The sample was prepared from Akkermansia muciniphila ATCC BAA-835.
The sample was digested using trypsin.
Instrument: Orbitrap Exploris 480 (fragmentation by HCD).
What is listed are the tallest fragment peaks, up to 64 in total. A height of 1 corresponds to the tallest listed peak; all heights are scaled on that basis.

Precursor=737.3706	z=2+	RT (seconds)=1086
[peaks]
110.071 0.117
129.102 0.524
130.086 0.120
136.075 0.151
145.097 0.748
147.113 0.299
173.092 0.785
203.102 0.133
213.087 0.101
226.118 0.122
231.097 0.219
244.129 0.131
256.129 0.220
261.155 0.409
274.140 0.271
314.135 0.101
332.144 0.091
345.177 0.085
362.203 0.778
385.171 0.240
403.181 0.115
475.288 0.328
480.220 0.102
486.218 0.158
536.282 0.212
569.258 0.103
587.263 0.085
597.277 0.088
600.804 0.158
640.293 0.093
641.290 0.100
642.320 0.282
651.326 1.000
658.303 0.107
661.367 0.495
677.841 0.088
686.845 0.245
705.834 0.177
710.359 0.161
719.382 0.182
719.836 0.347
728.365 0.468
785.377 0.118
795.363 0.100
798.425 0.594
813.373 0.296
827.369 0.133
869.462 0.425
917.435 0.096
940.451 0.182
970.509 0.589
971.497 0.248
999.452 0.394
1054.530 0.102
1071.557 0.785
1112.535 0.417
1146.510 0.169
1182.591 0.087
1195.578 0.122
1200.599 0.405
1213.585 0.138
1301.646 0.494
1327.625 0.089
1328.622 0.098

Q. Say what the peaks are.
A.
y1+ +K	147.113
y2+ +N	261.155
y3+ +T	362.203
y4+ +I	475.288
y5+ +W	661.367
y6+ +H	798.425
y7+ +A	869.462
y8+ +T	970.509
y9+ +T	1071.557
y9++	536.282
y10+ +E	1200.599
y10++	600.804
y11+ +T	1301.646
y11++	651.326
y12++ +A	686.845
b2+ +TA	173.092
b3+ +T	274.140
b4+ +E	403.181
b8+	813.373
b9+ +W	999.452
b10+ +I	1112.535
b11+ +T	1213.585
b12+ +N	1327.625
y1-H2O+	129.102
y1-NH3+	130.086
y2-NH3+	244.129
y3-NH3+	345.177
y9-NH3+	1054.530
y10-H2O+	1182.591
y11-H2O++	642.320
y12-H2O++	677.841
b3-H2O+	256.129
b4-H2O+	385.171
b5-H2O+	486.218
b6-H2O+	587.263
b7-H2O+	658.303
b8-H2O+	795.363
b11-H2O+	1195.578
a2+	145.097
a8+	785.377
parent-H2O++	728.365
internal TT	203.102
internal TE-H2O	213.087
internal TE	231.097
internal TET-H2O	314.135
internal TET	332.144
imm. H	110.071
b12+ isotope	1328.622

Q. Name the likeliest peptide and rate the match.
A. TATETTAHWITNK
Confidence in the match: firm, 99%